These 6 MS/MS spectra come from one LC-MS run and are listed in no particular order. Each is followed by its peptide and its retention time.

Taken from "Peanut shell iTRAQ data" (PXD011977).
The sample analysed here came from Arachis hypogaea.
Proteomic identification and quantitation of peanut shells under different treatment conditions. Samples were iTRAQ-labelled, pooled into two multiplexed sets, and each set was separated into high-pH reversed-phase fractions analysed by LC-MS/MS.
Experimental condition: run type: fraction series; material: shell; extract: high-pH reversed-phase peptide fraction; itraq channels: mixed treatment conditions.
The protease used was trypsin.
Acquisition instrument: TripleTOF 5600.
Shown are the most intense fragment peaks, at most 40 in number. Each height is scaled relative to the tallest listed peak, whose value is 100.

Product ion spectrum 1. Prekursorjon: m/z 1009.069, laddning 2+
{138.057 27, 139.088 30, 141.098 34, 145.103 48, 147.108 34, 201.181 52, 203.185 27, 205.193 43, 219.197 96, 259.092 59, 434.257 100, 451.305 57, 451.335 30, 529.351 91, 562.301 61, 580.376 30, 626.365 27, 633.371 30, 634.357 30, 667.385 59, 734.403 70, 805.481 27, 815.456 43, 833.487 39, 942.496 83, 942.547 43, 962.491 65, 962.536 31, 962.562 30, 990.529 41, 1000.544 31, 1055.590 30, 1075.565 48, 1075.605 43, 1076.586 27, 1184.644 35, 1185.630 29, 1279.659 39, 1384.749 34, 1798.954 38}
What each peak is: y1+ +K[+304.2054] 451.305, y3+ +SE 667.385, y6+ +GFA 942.496, y7+ +I 1055.590, y8+ +E 1184.644, y10+ +TV 1384.749, b1+ +[+304.2054]-E 434.257, b2+ +Q 562.301, b4+ +AT 734.403, b6+ +VE 962.491, b7+ +I 1075.605, b9+ +GF 1279.659, b5-H2O+ 815.456, prec-NH3++ 1000.544
Assignment: [+304.2054]-EQATVEIGFASEK[+304.2054]
Assignment confidence: confident, 99%
Retention time: 20.9 min

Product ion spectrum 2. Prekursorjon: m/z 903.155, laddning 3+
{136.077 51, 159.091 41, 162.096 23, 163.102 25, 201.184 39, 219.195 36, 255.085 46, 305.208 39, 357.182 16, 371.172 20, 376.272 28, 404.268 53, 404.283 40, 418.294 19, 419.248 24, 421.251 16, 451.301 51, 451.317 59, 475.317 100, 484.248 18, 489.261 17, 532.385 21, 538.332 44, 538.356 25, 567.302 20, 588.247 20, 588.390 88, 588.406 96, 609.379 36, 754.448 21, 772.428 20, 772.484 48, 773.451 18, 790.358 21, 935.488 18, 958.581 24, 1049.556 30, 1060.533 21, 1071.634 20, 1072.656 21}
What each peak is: y1+ +K[+304.2054] 451.317, y2+ +S 538.356, y3+ +A 609.379, y6+ +NYY 1049.556, y15++ 1060.533, b1+ +[+304.2054]-V 404.283, b2+ +A 475.317, b3+ +L 588.406, b5+ +PS 772.484, b6+ +W 958.581, b7+ +L 1071.634, y4-H2O+ 754.448, int. PSW 371.172, imm. Y 136.077, imm. W 159.091
Assignment: [+304.2054]-VALPSWLTEEDINYYASK[+304.2054]
Assignment confidence: confident, 99%
Retention time: 50.0 min

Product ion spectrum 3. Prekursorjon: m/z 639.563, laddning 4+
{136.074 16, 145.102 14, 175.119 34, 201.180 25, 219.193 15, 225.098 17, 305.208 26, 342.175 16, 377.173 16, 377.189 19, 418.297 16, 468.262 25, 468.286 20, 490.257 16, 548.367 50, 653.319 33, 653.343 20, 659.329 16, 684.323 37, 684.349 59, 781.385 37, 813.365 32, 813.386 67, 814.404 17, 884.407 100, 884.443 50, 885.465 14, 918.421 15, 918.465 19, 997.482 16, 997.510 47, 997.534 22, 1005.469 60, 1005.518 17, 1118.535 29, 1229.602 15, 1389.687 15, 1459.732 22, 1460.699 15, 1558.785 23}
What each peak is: y1+ +R 175.119, y3+ +SD 377.173, y4+ +I 490.257, y5+ +Y 653.319, y6+ +Q 781.385, y8+ +SH 1005.469, y11++ +AQL 659.329, y13+ +AA 1459.732, y14+ +V 1558.785, b3+ +[+304.2054]-YTD 684.349, b4+ +E 813.386, b5+ +A 884.443, b6+ +L 997.510, y10-NH3+ 1229.602, int. SH 225.098, int. AAAQ 342.175, imm. Y 136.074
Assignment: [+304.2054]-YTDEALVAAAQLSHQYISDR
Assignment confidence: confident, 99%
Retention time: 45.7 min

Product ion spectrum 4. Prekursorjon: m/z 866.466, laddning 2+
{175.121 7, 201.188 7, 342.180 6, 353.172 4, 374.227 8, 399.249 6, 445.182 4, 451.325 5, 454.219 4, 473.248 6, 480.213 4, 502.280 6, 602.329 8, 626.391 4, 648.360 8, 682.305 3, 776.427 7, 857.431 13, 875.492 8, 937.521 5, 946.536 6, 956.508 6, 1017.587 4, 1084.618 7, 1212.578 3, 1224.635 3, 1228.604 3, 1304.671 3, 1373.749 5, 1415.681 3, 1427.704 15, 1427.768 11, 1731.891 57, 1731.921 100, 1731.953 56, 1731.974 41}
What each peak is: y1+ +R 175.121, y4+ +NPS 473.248, y8+ 857.431, y9+ +V 956.508, b3+ +[+304.2054]-SQQ 648.360, b5+ +GA 776.427, b6+ +V 875.492, b7+ +A 946.536, b11+ 1373.749, y3-NH3+ 342.180
Assignment: [+304.2054]-SQQGAVAAIENPSR
Assignment confidence: confident, 99%
Retention time: 10.4 min

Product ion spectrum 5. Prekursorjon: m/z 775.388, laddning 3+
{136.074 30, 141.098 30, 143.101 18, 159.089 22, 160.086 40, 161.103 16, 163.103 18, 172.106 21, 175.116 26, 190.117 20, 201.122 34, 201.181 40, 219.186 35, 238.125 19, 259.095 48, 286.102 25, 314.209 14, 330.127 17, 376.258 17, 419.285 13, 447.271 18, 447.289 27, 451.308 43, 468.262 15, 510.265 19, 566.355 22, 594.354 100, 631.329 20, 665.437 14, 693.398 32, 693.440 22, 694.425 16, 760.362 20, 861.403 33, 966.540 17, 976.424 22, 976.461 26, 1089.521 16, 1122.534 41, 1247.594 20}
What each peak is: y1+ +R 175.116, y4+ +FTS 510.265, y6+ +SY 760.362, y7+ +T 861.403, y8+ +D 976.424, y9+ +L 1089.521, y11+ +SA 1247.594, b2+ +[+304.2054]-AA 447.289, b3+ +F 594.354, a2+ 419.285, a3+ 566.355, imm. Y 136.074
Assignment: [+304.2054]-AAFVPASESALDTSYFTSR
Assignment confidence: confident, 99%
Retention time: 37.5 min

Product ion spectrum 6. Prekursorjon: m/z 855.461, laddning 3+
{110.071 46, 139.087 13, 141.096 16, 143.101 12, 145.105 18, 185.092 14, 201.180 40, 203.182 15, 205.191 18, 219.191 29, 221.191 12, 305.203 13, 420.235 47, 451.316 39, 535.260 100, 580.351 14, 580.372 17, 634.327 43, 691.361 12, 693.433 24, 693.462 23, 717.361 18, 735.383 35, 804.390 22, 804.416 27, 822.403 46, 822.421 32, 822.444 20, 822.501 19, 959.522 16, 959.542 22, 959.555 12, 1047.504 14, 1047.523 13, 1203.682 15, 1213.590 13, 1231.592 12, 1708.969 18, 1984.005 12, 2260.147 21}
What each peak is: y1+ +K[+304.2054] 451.316, y2+ +E 580.351, y3+ +L 693.433, y4+ +E 822.501, y5+ +H 959.542, b1+ +[+304.2054]-D 420.235, b2+ +D 535.260, b3+ +V 634.327, b4+ +T 735.383, b5+ +S 822.421, b8+ +PAG 1047.523, b4-H2O+ 717.361, b5-H2O+ 804.416, b10-H2O+ 1231.592, int. SP 185.092, imm. H 110.071
Assignment: [+304.2054]-DDVTSPAGTTISGVHELEK[+304.2054]
Assignment confidence: confident, 99%
Retention time: 18.4 min